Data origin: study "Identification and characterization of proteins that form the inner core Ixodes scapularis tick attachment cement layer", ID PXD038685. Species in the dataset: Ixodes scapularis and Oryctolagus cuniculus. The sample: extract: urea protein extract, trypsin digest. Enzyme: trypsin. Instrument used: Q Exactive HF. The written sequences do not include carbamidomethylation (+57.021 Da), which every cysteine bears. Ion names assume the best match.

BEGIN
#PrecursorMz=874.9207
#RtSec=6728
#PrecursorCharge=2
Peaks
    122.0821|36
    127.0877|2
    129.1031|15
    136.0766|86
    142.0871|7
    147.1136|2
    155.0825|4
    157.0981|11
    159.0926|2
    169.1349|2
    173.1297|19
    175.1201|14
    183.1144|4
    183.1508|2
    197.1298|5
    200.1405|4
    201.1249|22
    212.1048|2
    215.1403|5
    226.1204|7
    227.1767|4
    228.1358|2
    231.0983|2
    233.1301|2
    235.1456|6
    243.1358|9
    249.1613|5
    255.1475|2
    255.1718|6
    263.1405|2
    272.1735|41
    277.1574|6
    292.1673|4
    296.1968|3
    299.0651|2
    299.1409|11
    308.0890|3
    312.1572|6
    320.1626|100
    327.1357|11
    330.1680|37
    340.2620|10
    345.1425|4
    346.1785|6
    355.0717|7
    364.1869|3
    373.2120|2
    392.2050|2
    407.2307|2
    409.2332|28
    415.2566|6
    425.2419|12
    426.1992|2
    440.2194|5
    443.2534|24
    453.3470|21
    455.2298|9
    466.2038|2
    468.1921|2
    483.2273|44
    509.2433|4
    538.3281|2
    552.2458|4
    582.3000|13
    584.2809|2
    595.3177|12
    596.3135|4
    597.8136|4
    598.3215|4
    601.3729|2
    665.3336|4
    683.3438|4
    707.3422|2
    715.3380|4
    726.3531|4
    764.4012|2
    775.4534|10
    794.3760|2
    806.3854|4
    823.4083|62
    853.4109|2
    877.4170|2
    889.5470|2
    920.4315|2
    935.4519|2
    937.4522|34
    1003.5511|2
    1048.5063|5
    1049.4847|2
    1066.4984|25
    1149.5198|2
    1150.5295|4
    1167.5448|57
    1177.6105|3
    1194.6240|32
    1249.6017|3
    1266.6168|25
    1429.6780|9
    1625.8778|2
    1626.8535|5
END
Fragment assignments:
129.10,a1+
136.08,imm(Y)
157.10,b1+
159.09,imm(W)
173.13,int(VT-CO)
175.12,y1+
183.11,int(VT-H2O)
201.12,int(VT)
212.10,int(NP)
231.10,int(TE)
235.15,int(YV-CO)
255.15,y2-NH3+
263.14,int(YV)
272.17,y2+
292.17,a2+
299.14,int(YY-CO)
312.16,int(VTE-H2O)
320.16,b2+
327.14,int(YY)
330.17,int(VTE)
345.14,int(TEN)
346.18,int(YVT-H2O)
364.19,int(YVT)
392.21,y3-NH3+
409.23,y3+
455.23,a3+
483.23,b3+
552.25,int(PMWH)
582.30,b4+
584.28,y9++
595.32,y4+
665.33,b5-H2O+
683.34,b5+
715.34,y11++
726.35,y5+
794.38,b6-H2O+
806.39,y6-NH3+
823.41,y6+
920.43,y7-NH3+
937.45,y7+
1066.50,y8+
1167.54,y9+
1266.62,y10+
1429.68,y11+
Potential peptides:
1. [Carbamyl]-LYYVTENPMWHPR: 90%
Precursor error: +7.3 ppm; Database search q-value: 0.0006; Measured neutral mass: 1747.827 Da